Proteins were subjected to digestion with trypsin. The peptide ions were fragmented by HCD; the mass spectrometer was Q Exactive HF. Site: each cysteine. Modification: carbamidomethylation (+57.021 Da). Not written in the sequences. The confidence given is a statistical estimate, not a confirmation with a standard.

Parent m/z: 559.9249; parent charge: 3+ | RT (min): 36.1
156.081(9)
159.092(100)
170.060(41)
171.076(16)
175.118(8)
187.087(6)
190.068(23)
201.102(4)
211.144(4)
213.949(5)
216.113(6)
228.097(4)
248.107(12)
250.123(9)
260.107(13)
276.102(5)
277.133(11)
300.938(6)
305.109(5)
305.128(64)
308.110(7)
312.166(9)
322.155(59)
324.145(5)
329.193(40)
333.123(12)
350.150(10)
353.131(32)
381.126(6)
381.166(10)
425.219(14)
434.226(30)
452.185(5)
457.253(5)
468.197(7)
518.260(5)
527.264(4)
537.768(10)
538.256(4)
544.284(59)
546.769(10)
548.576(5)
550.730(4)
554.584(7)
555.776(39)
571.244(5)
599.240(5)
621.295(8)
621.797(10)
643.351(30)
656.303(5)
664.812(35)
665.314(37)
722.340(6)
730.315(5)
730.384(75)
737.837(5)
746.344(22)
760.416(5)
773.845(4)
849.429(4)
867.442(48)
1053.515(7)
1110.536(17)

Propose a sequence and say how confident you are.
WYSMGWHSVSQPGR, probability 0.99

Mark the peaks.
mz,ion
159.092,immonium W
730.384,y7
322.155,a2
544.284,y5
867.442,y8
329.193,y3
555.776,y10++
665.314,y12++ iso1
664.812,y12++
434.226,y8++
643.351,y6
746.344,y13++
1110.536,y10
425.219,y8-H2O++
381.166,internal GWH
621.797,y11++ iso1
350.150,b2
546.769,y10-H2O++
312.166,y3-NH3
621.295,y11++
175.118,y1
1053.515,y9
468.197,internal GWHS
518.260,y9-H2O++
457.253,y4
276.102,internal SMG
656.303,y12-NH3++
324.145,internal WH
527.264,y9++
849.429,y8-H2O

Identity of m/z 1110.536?
At m/z 1110.536: y10, corresponding to the last 10 residues (GWHSVSQPGR), charge 1+.

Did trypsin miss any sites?
Missed cleavages: none.

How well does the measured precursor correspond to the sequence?
m/z calculated: 559.9245. Resulting error: +0.6 ppm.